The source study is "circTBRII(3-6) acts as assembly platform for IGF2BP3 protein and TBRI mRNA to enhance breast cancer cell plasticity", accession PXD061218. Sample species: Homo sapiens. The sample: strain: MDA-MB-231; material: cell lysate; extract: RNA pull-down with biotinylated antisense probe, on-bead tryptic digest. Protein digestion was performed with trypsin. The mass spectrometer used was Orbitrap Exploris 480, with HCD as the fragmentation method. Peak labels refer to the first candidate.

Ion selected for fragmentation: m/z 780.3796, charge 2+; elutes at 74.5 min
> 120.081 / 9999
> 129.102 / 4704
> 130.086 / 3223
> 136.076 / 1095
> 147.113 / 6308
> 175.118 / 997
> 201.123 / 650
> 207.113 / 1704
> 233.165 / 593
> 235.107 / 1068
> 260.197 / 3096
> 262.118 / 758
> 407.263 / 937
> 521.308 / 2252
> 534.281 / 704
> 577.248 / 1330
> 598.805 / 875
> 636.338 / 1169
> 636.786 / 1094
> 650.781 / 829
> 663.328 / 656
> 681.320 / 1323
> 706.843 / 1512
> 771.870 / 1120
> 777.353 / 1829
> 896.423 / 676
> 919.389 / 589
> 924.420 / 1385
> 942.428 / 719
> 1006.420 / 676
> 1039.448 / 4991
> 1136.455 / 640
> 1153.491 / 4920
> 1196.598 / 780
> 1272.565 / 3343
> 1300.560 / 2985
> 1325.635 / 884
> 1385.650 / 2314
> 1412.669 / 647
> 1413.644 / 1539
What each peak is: imm F = 120.08, y1-H2O = 129.10, y1-NH3 = 130.09, y1 = 147.11, a2 = 207.11, b2 = 235.11, y2 = 260.20, int NF = 262.12, y3 = 407.26, y4 = 521.31, y8++ = 534.28, b9++ = 577.25, y9++ = 598.81, y5 = 636.34, b10++ = 650.78, y10++ = 663.33, y11++ = 706.84, parent-NH3++ = 771.87, b6 = 777.35, a7 = 896.42, b7 = 924.42, b8 = 1039.45, b9-NH3 = 1136.46, b9 = 1153.49, y9 = 1196.60, a10 = 1272.57, b10 = 1300.56, y10 = 1325.64, a11 = 1385.65, y11 = 1412.67, b11 = 1413.64
Suggested sequence: FSEEQRFN[+0.9840]NFLK [very high]
Modifications: deamidation on N8
Formula: C71H102N18O22
Theoretical neutral mass: 1558.7416 Da
Intensity explained: 90%
Bond coverage: 10 of 11
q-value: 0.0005
Taxon: Homo sapiens
Measured neutral mass: 1558.745 Da
Stretches of unproven order: Q5-R6